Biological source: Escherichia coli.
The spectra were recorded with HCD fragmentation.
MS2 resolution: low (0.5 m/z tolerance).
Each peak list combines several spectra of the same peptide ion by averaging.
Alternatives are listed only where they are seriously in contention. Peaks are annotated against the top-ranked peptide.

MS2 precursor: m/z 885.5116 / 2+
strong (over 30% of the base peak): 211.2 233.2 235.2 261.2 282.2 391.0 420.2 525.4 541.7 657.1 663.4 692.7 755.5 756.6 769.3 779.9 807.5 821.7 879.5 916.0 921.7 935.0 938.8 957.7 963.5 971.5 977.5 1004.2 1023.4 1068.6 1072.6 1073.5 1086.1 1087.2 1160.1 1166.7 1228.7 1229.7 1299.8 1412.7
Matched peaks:
y8	756.6
y10 +TN	971.5
y11 +T	1072.6
y13 +GV	1228.7
y14 +A	1299.8
y15 +L	1412.7
y16++ +P	755.5
b2 +IF	261.2
a2	233.2
y13 M+1	1229.7
Sequence: IFPLAGVTTNPSIIAAGK, probability 0.90
Chemical formula: C82H136N20O23
Monoisotopic mass: 1769.0087 Da
Matched intensity: 31%
Protein match: Fructose-6-phosphate aldolase 1 (fsaA, P78055)
Residues: 19-36
Taxon: Escherichia coli
Stretches of unproven order: I1-F2, G6-V7, T9-N10, P11-K18